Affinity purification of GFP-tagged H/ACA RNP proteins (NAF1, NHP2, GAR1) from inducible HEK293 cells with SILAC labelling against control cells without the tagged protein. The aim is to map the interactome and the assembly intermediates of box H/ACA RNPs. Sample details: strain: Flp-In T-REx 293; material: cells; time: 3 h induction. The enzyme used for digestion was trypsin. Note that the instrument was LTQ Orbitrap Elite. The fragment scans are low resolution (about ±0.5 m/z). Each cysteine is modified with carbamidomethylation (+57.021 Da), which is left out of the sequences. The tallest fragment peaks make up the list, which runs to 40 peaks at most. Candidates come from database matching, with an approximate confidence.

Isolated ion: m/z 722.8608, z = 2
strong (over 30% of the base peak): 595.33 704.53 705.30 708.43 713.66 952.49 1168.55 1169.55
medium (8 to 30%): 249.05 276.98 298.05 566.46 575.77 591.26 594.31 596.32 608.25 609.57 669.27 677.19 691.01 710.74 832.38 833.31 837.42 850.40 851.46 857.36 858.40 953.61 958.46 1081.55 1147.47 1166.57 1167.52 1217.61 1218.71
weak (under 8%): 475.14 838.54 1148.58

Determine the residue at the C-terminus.
K = lysine.

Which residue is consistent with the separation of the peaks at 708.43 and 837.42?
Peak-to-peak difference 128.99; matches glutamate (E), residue mass 129.04.

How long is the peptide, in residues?
Peptide length = 12 residues.

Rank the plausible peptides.
LYSEDELPAEFK[+4.0251], near certain, 99%

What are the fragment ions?
a2 249.05 | y2 298.05 | b4-H2O 475.14 | y10-H2O++ 575.77 | b5-NH3 591.26 | y5 595.33 | y5 iso1 596.32 | b5 608.25 | y6 708.43 | precursor-H2O++ 713.66 | b7-H2O 832.38 | b7-H2O iso1 833.31 | y7 837.42 | y7 iso1 838.54 | b7 850.40 | b7 iso1 851.46 | y8 952.49 | y8 iso1 953.61 | y9 1081.55 | b10 1147.47 | b10 iso1 1148.58 | y10 1168.55 | y10 iso1 1169.55